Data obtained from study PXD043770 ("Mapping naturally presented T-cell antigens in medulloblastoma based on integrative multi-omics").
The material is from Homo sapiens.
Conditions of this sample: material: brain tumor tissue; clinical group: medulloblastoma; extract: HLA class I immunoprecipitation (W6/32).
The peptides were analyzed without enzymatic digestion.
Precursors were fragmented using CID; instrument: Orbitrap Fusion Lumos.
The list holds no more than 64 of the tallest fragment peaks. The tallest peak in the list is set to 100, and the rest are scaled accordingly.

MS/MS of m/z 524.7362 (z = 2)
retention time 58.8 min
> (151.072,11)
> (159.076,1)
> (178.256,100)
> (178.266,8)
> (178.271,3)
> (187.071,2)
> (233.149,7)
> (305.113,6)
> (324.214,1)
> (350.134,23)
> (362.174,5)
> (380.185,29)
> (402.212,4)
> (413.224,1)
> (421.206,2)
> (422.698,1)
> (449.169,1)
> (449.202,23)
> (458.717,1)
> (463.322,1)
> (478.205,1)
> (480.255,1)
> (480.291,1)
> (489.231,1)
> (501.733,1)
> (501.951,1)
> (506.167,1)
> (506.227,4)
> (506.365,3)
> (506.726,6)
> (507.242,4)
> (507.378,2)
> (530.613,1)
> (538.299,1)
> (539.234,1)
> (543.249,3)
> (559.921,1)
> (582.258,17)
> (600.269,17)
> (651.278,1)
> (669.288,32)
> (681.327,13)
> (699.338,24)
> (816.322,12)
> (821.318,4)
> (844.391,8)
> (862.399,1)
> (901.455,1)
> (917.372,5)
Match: DAYVGYM(ox)TI
Assignment confidence: 0.99
Lower-ranked matches: none
PTMs: oxidation on M7
Molecular formula: C47H69N9O16S
Theoretical neutral mass: 1047.4583 Da
Bond coverage: 7 of 8
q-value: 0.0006
Source protein: F-box only protein 11 (FBXO11, Q86XK2)
Residues: 338-346
Organism: Homo sapiens
Residues the ladder does not order: D1-A2
Explained peaks:
| m/z | ion |
|---|---|
| 233.149 | y_2 |
| 380.185 | y_3 |
| 543.249 | y_4 |
| 600.269 | y_5 |
| 699.338 | y_6 |
| 862.399 | y_7 |
| 187.071 | b_2 |
| 350.134 | b_3 |
| 449.202 | b_4 |
| 506.227 | b_5 |
| 669.288 | b_6 |
| 816.322 | b_7 |
| 917.372 | b_8 |
| 362.174 | y_3-18 |
| 582.258 | y_5-18 |
| 681.327 | y_6-18 |
| 844.391 | y_7-18 |
| 651.278 | b_6-18 |
| 159.076 | a_2 |
| 421.206 | a_4 |